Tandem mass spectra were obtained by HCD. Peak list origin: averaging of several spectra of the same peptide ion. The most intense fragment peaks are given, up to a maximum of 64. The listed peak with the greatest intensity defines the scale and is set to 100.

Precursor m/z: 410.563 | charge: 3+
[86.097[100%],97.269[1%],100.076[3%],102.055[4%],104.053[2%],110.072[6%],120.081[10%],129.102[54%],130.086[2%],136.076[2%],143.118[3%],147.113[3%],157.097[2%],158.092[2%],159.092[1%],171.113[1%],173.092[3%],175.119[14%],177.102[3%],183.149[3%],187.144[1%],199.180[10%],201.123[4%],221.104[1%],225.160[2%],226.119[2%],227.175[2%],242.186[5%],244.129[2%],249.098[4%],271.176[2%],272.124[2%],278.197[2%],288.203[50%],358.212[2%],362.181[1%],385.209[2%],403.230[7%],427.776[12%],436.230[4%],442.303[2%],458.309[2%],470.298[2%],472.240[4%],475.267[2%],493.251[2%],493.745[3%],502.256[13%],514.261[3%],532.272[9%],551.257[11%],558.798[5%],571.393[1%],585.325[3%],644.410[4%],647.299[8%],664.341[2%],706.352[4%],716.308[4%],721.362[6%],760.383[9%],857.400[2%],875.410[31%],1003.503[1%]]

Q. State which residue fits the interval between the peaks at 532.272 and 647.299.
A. The gap is 115.027, which matches aspartate (D), residue mass 115.027.

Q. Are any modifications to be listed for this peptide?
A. No modification to report.

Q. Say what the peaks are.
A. 175.12 [y(1) +R], 288.20 [y(2) +I], 403.23 [y(3) +D], 532.27 [y(4) +E], 647.30 [y(5) +D], 760.38 [y(6) +L], 875.41 [y(7) +D], 1003.50 [y(8) +K], 502.26 [y(8)²⁺], 558.80 [y(9)²⁺ +L], 227.18 [b(2) +IL], 470.30 [b(4) +KD], 158.09 [y(1)-NH3], 271.18 [y(2)-NH3], 514.26 [y(4)-H2O], 857.40 [y(7)-H2O], 493.25 [y(8)-H2O²⁺], 493.75 [y(8)-NH3²⁺], 199.18 [a(2)], 442.30 [a(4)], 242.19 [internal LK], 244.13 [internal KD], 472.24 [internal KDLD], 86.10 [imm. L/I], 102.06 [imm. E]

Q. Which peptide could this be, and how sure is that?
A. ILKDLDEDIR (99%)

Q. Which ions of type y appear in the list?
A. y1, y2, y3, y4, y5, y6, y7, y8 and y9.

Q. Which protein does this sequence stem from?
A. Hypoxanthine phosphoribosyltransferase (hpt, P0A9M2), residues 82 to 91.

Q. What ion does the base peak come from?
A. The peak at m/z 86.097 belongs to imm. L/I, i.e. the immonium ion of leucine or isoleucine.